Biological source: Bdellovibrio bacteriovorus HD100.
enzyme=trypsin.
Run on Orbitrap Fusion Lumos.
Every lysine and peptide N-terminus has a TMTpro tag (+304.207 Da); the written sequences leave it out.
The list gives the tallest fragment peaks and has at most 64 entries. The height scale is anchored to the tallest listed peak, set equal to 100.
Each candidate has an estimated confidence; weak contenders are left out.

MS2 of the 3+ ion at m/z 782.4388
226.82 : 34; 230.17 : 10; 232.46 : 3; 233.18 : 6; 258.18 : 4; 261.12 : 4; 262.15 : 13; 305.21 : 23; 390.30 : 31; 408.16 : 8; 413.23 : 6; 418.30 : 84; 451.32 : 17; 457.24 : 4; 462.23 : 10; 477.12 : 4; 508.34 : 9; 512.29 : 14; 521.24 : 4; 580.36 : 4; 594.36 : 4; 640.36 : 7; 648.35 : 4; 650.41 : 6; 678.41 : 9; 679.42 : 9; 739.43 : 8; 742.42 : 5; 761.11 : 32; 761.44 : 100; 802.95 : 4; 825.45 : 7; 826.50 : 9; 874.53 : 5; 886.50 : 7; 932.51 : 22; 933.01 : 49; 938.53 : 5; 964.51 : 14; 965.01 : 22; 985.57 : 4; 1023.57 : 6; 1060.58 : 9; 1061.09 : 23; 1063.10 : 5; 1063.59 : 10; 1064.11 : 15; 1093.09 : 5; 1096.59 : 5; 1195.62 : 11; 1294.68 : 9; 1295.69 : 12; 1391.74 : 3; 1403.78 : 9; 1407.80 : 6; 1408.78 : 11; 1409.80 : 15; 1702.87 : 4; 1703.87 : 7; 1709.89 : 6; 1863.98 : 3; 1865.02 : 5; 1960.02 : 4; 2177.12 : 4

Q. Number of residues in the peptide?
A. 15 residues in total.

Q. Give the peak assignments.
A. y2 = 262.15 | cleaved tag = 305.21 | a1 = 390.30 | internal PYM(+15.99) = 408.16 | b1 = 418.30 | y4 = 462.23 | y6(2+) = 512.29 | internal PYM(+15.99)I = 521.24 | a3 = 650.41 | b3 = 678.41 | prec-64(3+) = 761.11 | b4 = 825.45 | b5-64 = 874.53 | y14-64(2+) = 932.51 | y14-64(2+) iso1 = 933.01 | b5 = 938.53 | y14(2+) = 964.51 | y14(2+) iso1 = 965.01 | y6 = 1023.57 | y8 = 1195.62 | y9 = 1294.68 | y9 iso1 = 1295.69

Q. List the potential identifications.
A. IPYM(+15.99)IIVGDKEAESR
Chance of being right: 0.99
Apparently also in the isolation window: STFVFVEK, 2+, precursor 782.96. Ions: y1 = 451.32 | y2 = 580.36 | b3 = 640.36 | b4 = 739.43 | y4 = 826.50 | b5 = 886.50 | b6 = 985.57